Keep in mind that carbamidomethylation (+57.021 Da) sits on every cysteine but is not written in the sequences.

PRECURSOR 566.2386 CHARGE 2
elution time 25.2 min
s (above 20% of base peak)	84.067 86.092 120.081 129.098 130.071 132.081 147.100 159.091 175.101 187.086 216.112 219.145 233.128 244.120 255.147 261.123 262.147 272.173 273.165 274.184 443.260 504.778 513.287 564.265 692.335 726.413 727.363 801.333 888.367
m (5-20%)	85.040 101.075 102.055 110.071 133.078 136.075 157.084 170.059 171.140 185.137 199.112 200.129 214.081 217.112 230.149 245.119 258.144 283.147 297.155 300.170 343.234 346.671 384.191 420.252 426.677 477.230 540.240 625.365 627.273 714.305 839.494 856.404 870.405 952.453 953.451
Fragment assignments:
y2 +SR: 262.147
y4 +YD: 540.240
y5 +S: 627.273
y6 +S: 714.305
y7 +S: 801.333
y8 +S: 888.367
a2: 216.112
imm. Y: 136.075
imm. W: 159.091
Best hit: GWSSSSYDSR (prob. 0.99)
Modifications: none
Theoretical neutral mass: 1130.4629 Da
Precursor mass error: -0.2 ppm
Matched intensity: 19%
Precursor neutral mass: 1130.463 Da

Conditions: Sample origin: Musa AAB Group. Lyophilized fruit pulp; phenol extraction with ammonium acetate precipitation; 20 µg protein trypsin digested, C18 spin column cleanup; Ultimate 3000 UPLC with Q Exactive Orbitrap; label-free quantification in Progenesis with Mascot search. Sample details: material: fruit pulp; extract: phenol extraction, ammonium acetate precipitation, tryptic digest. Proteins were digested with trypsin. Run on Q Exactive.